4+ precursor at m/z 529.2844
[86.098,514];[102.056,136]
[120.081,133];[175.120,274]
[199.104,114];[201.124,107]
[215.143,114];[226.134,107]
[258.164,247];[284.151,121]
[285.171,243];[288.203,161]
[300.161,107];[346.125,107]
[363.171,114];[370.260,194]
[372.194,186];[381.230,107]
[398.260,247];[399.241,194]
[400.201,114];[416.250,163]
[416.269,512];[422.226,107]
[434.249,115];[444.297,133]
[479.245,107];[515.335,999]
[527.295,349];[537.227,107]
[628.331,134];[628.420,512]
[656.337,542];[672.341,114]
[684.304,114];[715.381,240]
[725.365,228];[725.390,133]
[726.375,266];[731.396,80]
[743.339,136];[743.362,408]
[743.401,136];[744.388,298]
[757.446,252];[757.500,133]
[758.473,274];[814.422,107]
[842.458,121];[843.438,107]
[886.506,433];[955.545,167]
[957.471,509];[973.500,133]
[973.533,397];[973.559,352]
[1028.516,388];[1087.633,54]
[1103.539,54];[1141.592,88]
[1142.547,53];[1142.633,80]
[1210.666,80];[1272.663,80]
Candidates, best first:
  RQLEESVDALSEELVQLR (99%)
Modified residues: none | Calculated mass: 2113.1015 Da | Precursor mass error: +3.3 ppm | Share of listed intensity explained: 68% | Cleavages seen: 16 of 17 | Protein match: Kinesin-1 heavy chain (KIF5B, P33176) | Protein's organism: Homo sapiens
Peak assignments: 86.098 [imm. L/I]; 102.056 [imm. E]; 175.120 [y1]; 201.124 [int LS]; 258.164 [y4^2]; 285.171 [b2]; 288.203 [y2]; 346.125 [int EES]; 370.260 [a3]; 372.194 [b6^2]; 381.230 [b3-NH3]; 398.260 [b3]; 399.241 [y3-NH3]; 416.269 [y3]; 479.245 [b8^2]; 515.335 [y4]; 527.295 [b4]; 628.331 [y11-NH3^2]; 628.420 [y5]; 656.337 [b5]; 715.381 [a6]; 725.365 [b6-H2O]; 743.362 [b6]; 757.446 [y6]; 842.458 [b7]; 886.506 [y7]; 955.545 [y8-H2O]; 957.471 [b8]; 973.533 [y8]; 1028.516 [b9]; 1141.592 [b10]; 1272.663 [y11]

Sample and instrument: Species sampled: Homo sapiens. Proteins were proteolysed with trypsin. Which instrument? TripleTOF 5600.